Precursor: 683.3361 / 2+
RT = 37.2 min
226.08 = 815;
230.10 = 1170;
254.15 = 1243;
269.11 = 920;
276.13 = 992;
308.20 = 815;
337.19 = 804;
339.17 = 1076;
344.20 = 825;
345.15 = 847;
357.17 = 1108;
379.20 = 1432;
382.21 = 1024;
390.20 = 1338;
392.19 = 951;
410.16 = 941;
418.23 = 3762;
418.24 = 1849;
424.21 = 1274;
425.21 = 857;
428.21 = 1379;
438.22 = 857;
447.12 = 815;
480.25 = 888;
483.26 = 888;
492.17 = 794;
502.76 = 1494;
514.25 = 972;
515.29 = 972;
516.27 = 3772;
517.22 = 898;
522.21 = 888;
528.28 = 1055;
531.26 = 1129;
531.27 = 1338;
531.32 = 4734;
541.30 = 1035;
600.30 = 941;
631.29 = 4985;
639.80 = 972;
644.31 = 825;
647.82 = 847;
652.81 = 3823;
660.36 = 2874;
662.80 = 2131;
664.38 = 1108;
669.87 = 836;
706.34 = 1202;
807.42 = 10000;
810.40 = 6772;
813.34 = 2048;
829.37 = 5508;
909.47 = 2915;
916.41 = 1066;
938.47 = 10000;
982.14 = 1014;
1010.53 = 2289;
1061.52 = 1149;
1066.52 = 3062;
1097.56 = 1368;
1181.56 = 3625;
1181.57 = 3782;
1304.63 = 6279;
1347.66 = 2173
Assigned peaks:
- y4, 418.23
- y5 +I, 531.32
- y6 +E, 660.36
- y7 +F, 807.42
- y8 +M, 938.47
- y10 +GA, 1066.52
- y11 +D, 1181.56
- b4, 357.17
- b5 +A, 428.21
- b4-H2O, 339.17
- int FEI, 390.20
Proposed sequence: LADGAMFEIEAAK, 99%
Elemental formula: C60H96N14O20S
Precursor mass error: -5.1 ppm
Matched intensity: 33%
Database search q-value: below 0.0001
Protein match: Outer membrane protein (CCNA_03678, A0A0H3CFM0)
Residues: 64-76
Measured neutral mass: 1364.658 Da

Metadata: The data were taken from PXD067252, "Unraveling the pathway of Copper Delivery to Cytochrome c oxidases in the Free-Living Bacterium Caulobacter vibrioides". Source organism: Caulobacter vibrioides NA1000. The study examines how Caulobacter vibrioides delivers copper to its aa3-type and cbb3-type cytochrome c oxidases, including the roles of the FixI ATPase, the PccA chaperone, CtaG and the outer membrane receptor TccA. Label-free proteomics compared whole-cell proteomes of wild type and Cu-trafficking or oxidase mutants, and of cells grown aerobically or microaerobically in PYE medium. Conditions of this sample: strain: NA1000; material: whole cells. Proteins were digested with trypsin. Recorded on timsTOF Pro.